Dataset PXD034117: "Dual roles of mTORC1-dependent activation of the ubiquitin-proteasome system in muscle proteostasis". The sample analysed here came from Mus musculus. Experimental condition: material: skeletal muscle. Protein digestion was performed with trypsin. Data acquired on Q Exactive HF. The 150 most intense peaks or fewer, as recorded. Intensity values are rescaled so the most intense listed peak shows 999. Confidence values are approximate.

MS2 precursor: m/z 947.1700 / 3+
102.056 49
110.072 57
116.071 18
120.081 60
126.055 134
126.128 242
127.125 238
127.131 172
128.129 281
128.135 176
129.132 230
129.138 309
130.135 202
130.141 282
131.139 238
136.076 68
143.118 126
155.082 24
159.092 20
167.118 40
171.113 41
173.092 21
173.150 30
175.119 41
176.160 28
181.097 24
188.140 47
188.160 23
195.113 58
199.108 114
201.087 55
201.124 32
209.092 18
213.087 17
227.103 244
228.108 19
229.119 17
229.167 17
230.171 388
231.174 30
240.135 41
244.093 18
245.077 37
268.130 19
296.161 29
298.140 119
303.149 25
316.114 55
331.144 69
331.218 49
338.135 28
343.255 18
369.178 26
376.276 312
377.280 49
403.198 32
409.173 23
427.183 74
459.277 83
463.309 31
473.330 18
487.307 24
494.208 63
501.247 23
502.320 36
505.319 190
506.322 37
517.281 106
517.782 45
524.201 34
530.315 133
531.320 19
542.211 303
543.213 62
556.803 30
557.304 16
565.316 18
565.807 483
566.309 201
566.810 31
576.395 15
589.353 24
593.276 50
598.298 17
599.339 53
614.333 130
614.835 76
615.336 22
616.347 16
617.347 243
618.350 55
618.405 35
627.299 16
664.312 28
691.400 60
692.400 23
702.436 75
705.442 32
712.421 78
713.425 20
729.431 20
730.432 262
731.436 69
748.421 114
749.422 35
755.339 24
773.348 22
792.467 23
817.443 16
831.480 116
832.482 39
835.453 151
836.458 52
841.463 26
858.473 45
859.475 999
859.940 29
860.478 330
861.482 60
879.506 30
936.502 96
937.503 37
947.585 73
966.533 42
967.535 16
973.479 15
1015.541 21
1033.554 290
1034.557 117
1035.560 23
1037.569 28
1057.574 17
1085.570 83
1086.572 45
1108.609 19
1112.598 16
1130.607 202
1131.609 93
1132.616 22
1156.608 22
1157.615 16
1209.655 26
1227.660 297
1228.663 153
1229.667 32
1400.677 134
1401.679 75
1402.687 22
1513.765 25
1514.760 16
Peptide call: [+229.1629]-TQASLEPEAEDLVPPPTSGWEK[+229.1629], 99%
Modified residues: a TMT 6/10/11-plex tag on the N-terminus and a TMT 6/10/11-plex tag on K22
Explained intensity: 87%
Cleavages seen: 19 of 21
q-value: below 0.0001
From protein: Cardiomyopathy-associated protein 5 (Cmya5, Q70KF4)
Position in protein: 1288-1309
Neutral mass: 2838.488 Da
Residues the ladder does not order: P7-E8, E10-D11
Matched peaks:
| m/z | ion |
|---|---|
| 376.276 | y1 |
| 505.319 | y2 |
| 691.400 | y3 |
| 748.421 | y4 |
| 835.453 | y5 |
| 936.502 | y6 |
| 1033.554 | y7 |
| 517.281 | y7 2+ |
| 1130.607 | y8 |
| 565.807 | y8 2+ |
| 1227.660 | y9 |
| 614.333 | y9 2+ |
| 331.218 | b1 |
| 459.277 | b2 |
| 530.315 | b3 |
| 617.347 | b4 |
| 730.432 | b5 |
| 859.475 | b6 |
| 1085.570 | b8 |
| 1156.608 | b9 |
| 1400.677 | b11 |
| 1513.765 | b12 |
| 487.307 | y2-H2O |
| 817.443 | y5-H2O |
| 1015.541 | y7-H2O |
| 1112.598 | y8-H2O |
| 556.803 | y8-H2O 2+ |
| 1209.655 | y9-H2O |
| 599.339 | b4-H2O |
| 712.421 | b5-H2O |
| 841.463 | b6-H2O |
| 502.320 | a3 |
| 589.353 | a4 |
| 702.436 | a5 |
| 831.480 | a6 |
| 1057.574 | a8 |
| 167.118 | int PP-CO |
| 171.113 | int PT-CO |
| 173.092 | int EA-CO |
| 181.097 | int PT-H2O |
| 195.113 | int PP |
| 199.108 | int PT |
| 201.087 | int EA |
| 201.124 | int SL |
| 209.092 | int EP-H2O |
| 227.103 | int EP |
| 229.119 | int DL |
| 245.077 | int ED |
| 296.161 | int PPT |
| 298.140 | int PEA |
| 316.114 | int AED |
| 331.144 | int SGW |
| 427.183 | int EPEA |
| 542.211 | int PEAED |
| 102.056 | imm(E) |
| 159.092 | imm(W) |
| 230.171 | intact tag |
| 126.128 | reporter |
| 127.125 | reporter |
| 127.131 | reporter |
| 128.129 | reporter |
| 128.135 | reporter |
| 129.132 | reporter |
| 129.138 | reporter |
| 130.135 | reporter |
| 130.141 | reporter |
| 131.139 | reporter |
| 228.108 | int EP iso1 |
| 231.174 | intact tag iso1 |
| 377.280 | y1 iso1 |
| 506.322 | y2 iso1 |
| 517.782 | y7 2+ iso1 |
| 531.320 | b3 iso1 |
| 543.213 | int PEAED iso1 |
| 557.304 | y8-H2O 2+ iso1 |
| 566.309 | y8 2+ iso1 |
| 566.810 | y8 2+ iso2 |
| 614.835 | y9 2+ iso1 |
| 615.336 | y9 2+ iso2 |
| 618.350 | b4 iso1 |
| 692.400 | y3 iso1 |
| 713.425 | b5-H2O iso1 |
| 731.436 | b5 iso1 |
| 749.422 | y4 iso1 |
| 832.482 | a6 iso1 |
| 836.458 | y5 iso1 |
| 860.478 | b6 iso1 |
| 861.482 | b6 iso2 |
| 937.503 | y6 iso1 |
| 1034.557 | y7 iso1 |
| 1035.560 | y7 iso2 |
| 1086.572 | b8 iso1 |
| 1131.609 | y8 iso1 |
| 1132.616 | y8 iso2 |
| 1157.615 | b9 iso1 |
| 1228.663 | y9 iso1 |
| 1229.667 | y9 iso2 |
| 1401.679 | b11 iso1 |
| 1402.687 | b11 iso2 |
| 1514.760 | b12 iso1 |